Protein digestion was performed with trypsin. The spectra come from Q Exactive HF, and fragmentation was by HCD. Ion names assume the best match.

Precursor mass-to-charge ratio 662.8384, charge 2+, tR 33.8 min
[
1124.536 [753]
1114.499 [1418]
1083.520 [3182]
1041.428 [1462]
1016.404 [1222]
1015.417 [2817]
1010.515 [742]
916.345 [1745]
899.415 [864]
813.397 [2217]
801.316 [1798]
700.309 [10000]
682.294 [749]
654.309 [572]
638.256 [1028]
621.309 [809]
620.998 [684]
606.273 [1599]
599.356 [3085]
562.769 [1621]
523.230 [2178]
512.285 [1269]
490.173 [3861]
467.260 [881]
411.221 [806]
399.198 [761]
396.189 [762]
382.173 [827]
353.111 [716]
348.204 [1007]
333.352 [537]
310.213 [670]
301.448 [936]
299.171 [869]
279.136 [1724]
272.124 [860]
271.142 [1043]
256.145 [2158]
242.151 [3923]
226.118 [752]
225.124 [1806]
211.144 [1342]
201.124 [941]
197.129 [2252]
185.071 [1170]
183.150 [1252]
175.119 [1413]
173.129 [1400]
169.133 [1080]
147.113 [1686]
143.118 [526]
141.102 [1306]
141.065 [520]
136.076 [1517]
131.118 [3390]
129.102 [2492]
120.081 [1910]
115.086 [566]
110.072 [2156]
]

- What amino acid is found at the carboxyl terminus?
  Serine (S)

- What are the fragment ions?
  353.111 (y3+ +C(+57.02)SS), 490.173 (y4+ +H), 700.309 (y6+ +PI), 813.397 (y7+ +I), 1083.520 (y10+ +GNV), 242.151 (b2+ +LQ), 299.171 (b3+ +G), 512.285 (b5+ +NV), 682.294 (y6-H2O+), 225.124 (b2-NH3+), 396.189 (b4-NH3+), 271.142 (internal GNV), 310.213 (internal VIP), 348.204 (internal PIH), 399.198 (internal QGNV), 110.072 (H immonium)

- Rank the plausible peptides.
  LQGNVIPIHC(+57.02)SS [0.99]

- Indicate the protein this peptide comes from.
  Sodium/potassium-transporting ATPase subunit beta (atp1b1a, Q6NYH5), residues 207 to 218.

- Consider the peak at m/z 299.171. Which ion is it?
  m/z 299.171 is b3+: the first 3 residues (LQG), charge 1+.